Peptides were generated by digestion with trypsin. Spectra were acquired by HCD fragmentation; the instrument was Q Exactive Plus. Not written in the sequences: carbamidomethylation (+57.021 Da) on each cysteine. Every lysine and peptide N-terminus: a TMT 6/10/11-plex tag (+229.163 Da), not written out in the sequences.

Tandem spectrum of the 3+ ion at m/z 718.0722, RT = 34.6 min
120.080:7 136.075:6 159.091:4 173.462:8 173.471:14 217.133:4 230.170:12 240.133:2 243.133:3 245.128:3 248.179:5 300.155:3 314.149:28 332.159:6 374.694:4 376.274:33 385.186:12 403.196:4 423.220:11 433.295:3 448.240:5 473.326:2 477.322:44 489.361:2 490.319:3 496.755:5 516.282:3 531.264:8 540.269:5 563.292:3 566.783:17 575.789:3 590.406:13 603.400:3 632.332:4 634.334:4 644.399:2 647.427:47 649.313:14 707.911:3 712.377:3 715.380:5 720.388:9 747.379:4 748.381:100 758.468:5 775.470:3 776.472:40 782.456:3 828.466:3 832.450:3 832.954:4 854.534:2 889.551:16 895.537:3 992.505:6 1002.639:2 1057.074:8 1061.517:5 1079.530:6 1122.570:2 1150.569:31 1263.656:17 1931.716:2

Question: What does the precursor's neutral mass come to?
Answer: First m/z − 1.00728, then × 3: 2151.195 Da.

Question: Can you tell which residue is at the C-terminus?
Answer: It is lysine (K).

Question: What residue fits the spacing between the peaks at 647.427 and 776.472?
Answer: The gap is 129.045, which matches glutamate (E), residue mass 129.043.

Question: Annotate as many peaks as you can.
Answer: 376.274 [y1 +K], 477.322 [y2 +T], 590.406 [y3 +I], 647.427 [y4 +G], 776.472 [y5 +E], 889.551 [y6 +I], 1002.639 [y7 +L], 448.240 [b1 +W(diox)], 649.313 [b3 +SN], 748.381 [b4 +V], 992.505 [b6 +PF], 1079.530 [b7 +S], 1150.569 [b8 +A], 1263.656 [b9 +L], 1061.517 [b7-H2O], 720.388 [a4], 1122.570 [a8], 217.133 [PF-CO internal], 243.133 [IE internal], 245.128 [PF internal], 300.155 [IEG internal], 314.149 [PFS-H2O internal], 332.159 [PFS internal], 403.196 [PFSA internal], 516.282 [PFSAL internal], 120.080 [immonium F], 159.091 [immonium W], 230.170 [tag ion]

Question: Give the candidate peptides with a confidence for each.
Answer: W(diox)SNVPFSALIEGITK
Reliability: probable

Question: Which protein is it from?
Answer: NADPH--cytochrome P450 reductase (cprA, G0S5R5, Chaetomium thermophilum), residues 545 to 559.

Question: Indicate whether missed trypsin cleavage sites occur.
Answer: None present.